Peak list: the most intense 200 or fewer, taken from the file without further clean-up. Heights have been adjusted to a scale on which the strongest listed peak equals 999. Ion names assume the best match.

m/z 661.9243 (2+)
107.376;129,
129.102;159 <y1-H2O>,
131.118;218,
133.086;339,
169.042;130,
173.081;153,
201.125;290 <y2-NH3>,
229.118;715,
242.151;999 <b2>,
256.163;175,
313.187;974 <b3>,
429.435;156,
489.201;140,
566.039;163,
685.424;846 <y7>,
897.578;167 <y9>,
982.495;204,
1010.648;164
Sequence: IQAIVIPVGITAK, probability 0.90
Calculated monoisotopic mass: 1321.8333 Da
Mass error: +0.5 ppm
Source protein: proline--tRNA ligase (BJF96_g3605, A0A2J8F529)
Species: Verticillium dahliae
Precursor neutral mass: 1321.834 Da

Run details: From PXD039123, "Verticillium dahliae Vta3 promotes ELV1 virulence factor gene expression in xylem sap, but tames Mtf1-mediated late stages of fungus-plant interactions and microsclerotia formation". Species of origin: Verticillium dahliae JR2. Mycelium grown 5 days in potato dextrose medium; protein extraction, GFP-Trap agarose pull-down, chloroform-methanol extraction, trypsin digest with RapiGest, StageTip cleanup; nanoLC-MS/MS on Q Exactive HF (HCD), MaxQuant/Perseus label-free analysis. Digestion protease: trypsin. Instrument: Q Exactive HF. Fragment m/z values are singly charged equivalents where a charge could be assigned, and as recorded otherwise.